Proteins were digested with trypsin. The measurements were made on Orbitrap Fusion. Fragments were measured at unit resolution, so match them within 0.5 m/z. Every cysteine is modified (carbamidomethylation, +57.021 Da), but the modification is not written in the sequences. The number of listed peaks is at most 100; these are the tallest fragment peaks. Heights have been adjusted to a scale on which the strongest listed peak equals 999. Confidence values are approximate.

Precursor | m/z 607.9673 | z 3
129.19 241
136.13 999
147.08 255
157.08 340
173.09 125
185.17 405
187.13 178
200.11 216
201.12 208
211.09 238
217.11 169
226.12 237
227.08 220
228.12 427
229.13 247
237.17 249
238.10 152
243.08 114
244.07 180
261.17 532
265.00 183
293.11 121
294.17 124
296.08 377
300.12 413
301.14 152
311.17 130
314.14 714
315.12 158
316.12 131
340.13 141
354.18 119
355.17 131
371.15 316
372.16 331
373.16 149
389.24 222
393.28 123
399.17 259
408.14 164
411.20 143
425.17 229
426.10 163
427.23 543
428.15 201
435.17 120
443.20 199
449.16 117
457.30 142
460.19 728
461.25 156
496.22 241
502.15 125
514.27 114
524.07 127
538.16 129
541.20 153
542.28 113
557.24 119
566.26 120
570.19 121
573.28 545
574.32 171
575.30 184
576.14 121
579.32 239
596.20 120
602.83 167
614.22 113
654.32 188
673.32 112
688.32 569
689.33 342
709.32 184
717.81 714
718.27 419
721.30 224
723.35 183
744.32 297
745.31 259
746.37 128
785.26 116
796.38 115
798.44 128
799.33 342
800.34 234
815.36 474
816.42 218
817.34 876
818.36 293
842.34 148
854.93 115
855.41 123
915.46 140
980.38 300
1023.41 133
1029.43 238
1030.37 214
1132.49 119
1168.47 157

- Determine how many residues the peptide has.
  16 residues long.

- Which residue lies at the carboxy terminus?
  Lysine, written K.

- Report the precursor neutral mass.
  With 1.00728 as the proton mass, (m/z − 1.00728) × 3 = 1820.880 Da.

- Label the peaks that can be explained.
  147.08,y1
261.17,y2
389.24,y3
460.19,y4
573.28,y5
688.32,y6
817.34,y7
980.38,y8
1168.47,y10
228.12,b2
654.32,b6
842.34,b8
717.81,b13²⁺
243.08,y2-H2O
244.07,y2-NH3
371.15,y3-H2O
372.16,y3-NH3
443.20,y4-NH3
211.09,b2-NH3
723.35,b7-H2O
200.11,a2
541.20,b5 or y9²⁺
136.13,imm. Y
461.25,y4+i
574.32,y5+i
818.36,y7+i

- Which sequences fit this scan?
  VQPSELSTYEDLAQNK
Chance of being right: 0.99

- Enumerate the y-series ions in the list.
  y1, y2, y3, y4, y5, y6, y7, y8 and y10.

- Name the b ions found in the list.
  b2, b6, b8 and b13.

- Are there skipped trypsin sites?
  It has none.